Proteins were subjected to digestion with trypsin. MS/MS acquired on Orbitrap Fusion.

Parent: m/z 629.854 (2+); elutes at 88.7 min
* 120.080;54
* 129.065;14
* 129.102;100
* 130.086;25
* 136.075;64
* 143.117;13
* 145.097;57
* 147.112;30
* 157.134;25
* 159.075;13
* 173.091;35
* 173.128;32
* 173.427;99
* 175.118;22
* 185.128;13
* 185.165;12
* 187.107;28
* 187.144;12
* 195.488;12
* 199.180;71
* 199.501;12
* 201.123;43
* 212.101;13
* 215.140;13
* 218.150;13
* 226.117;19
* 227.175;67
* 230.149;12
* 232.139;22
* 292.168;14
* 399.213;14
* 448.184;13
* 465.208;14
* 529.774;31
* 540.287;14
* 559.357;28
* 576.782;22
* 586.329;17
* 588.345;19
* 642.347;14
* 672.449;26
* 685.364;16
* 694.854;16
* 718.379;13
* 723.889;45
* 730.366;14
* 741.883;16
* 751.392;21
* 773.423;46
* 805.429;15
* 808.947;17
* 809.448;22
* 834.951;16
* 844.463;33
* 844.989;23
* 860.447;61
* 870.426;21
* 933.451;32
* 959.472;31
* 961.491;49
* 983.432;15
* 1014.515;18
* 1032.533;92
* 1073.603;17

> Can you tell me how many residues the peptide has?
Its length is 12 residues.

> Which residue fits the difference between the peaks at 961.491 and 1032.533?
The peaks are 71.042 apart, matching alanine (A) with residue mass 71.037.

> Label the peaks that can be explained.
175.118 y1, 232.139 y2, 773.423 y7, 860.447 y8, 961.491 y9, 1032.533 y10, 227.175 b2, 730.366 b7, 1014.515 y10-H2O, 199.180 a2

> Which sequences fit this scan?
ILATSDEALLGR - 99%

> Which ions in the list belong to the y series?
y1, y2, y7, y8, y9 and y10.

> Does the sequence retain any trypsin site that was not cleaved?
Missed cleavages: none.